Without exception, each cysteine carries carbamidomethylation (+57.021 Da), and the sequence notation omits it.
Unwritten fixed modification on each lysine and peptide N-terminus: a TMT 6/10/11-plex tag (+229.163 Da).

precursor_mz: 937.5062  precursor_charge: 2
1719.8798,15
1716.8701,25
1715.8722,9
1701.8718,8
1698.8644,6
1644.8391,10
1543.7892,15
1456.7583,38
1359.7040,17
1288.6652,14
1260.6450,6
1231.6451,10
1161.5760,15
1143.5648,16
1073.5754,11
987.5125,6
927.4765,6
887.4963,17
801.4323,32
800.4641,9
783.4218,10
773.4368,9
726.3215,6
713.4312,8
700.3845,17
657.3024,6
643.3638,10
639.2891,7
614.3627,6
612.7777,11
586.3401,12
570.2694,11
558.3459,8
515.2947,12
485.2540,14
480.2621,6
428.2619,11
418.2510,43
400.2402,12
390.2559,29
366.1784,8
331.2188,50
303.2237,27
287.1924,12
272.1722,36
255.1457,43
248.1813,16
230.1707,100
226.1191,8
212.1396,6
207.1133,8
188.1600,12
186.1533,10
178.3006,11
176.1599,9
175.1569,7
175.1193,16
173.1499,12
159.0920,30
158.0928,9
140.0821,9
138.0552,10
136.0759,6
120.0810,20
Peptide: TSPAGGTWSSVVSGVPR - almost certain, 99%
Modifications: only the fixed ones; Chemical formula: C79[13C]4H133N22[15N]O26; Monoisotopic mass: 1872.9897 Da; Backbone bonds with an ion: 14 of 16; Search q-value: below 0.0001; Protein: Ataxin-2 (Atxn2, O70305); Species: Mus musculus; Neutral mass: 1872.998 Da
Fragment annotation: 175.1193 y1, 272.1722 y2, 428.2619 y4, 614.3627 y6, 713.4312 y7, 800.4641 y8, 887.4963 y9, 1073.5754 y10, 1231.6451 y12, 1288.6652 y13, 1456.7583 y15, 1543.7892 y16, 331.2188 b1, 418.2510 b2, 586.3401 b4, 643.3638 b5, 700.3845 b6, 801.4323 b7, 987.5125 b8, 1161.5760 b10, 1260.6450 b11, 1359.7040 b12, 158.0928 y1-NH3, 255.1457 y2-NH3, 400.2402 b2-H2O, 783.4218 b7-H2O, 1143.5648 b10-H2O, 303.2237 a1, 390.2559 a2, 558.3459 a4, 773.4368 a7, 226.1191 PAG internal, 570.2694 PAGGTW internal, 159.0920 imm(W), 230.1707 tag ion

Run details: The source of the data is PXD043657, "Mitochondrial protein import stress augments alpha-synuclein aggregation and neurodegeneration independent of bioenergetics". Species sampled: Mus musculus. Sample details: material: spinal cord, Triton X-100 insoluble fraction; extract: 0.5% Triton X-100 insoluble fraction. Proteins were subjected to digestion with trypsin. The instrument in this experiment was Orbitrap Fusion Lumos.